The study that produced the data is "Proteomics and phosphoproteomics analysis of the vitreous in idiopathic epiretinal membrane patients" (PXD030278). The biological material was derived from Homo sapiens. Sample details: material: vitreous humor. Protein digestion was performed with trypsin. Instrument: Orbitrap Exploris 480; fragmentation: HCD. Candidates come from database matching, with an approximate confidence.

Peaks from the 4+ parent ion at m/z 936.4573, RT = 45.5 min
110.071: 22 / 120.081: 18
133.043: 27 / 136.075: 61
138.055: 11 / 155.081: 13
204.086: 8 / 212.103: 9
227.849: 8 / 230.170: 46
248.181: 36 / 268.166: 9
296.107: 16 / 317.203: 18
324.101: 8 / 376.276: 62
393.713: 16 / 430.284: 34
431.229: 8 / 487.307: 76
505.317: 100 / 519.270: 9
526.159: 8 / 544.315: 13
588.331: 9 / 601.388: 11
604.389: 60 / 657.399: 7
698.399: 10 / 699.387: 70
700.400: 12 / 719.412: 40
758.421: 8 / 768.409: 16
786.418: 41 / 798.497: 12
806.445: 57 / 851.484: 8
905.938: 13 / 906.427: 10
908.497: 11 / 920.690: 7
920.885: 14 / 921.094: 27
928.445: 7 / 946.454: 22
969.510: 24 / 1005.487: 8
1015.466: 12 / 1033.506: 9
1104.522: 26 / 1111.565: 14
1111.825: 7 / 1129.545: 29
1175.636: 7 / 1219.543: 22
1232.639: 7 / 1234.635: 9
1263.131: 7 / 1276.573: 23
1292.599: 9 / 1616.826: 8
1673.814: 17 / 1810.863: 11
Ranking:
1. [TMT6plex]-SLGPN[Deamidated]SC[Carbamidomethyl]SAN[Deamidated]GPGLYLIHGPNLYC[Carbamidomethyl]YSDVEK[TMT6plex]	0.95
Chemical formula: C159[13C]8H254N38[15N]2O53S2
Calculated mass: 3741.8060 Da
Share of listed intensity explained: 77%
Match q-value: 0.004
Protein match: Hemopexin (HPX, P02790)
Position in protein: 412-441
Neutral mass: 3741.800 Da
Order not fixed by the main ion series: P4-N5, S8-A9, P12-I17, G19-L22
Peak identities:
376.28 y1+
505.32 y2+
604.39 y3+
719.41 y4+
806.45 y5+
969.51 y6+
1129.55 y7+
1292.60 y8+
1673.81 y12+
1810.86 y13+
905.94 y13++
1015.47 y25+++
317.20 b1+
430.28 b2+
487.31 b3+
699.39 b5+
786.42 b6+
946.45 b7+
1104.52 b9+
1219.54 b10+
1276.57 b11+
768.41 b6-H2O+
928.45 b7-H2O+
758.42 a6+
155.08 int GP
212.10 int PN
268.17 int LGP
296.11 int YC[Carbamidomethyl]-CO
324.10 int YC[Carbamidomethyl]
431.23 int PGLY
526.16 int C[Carbamidomethyl]YSD
544.32 int PGLYL
657.40 int PGLYLI
110.07 imm H
133.04 imm C(cam)
136.08 imm Y
230.17 whole tag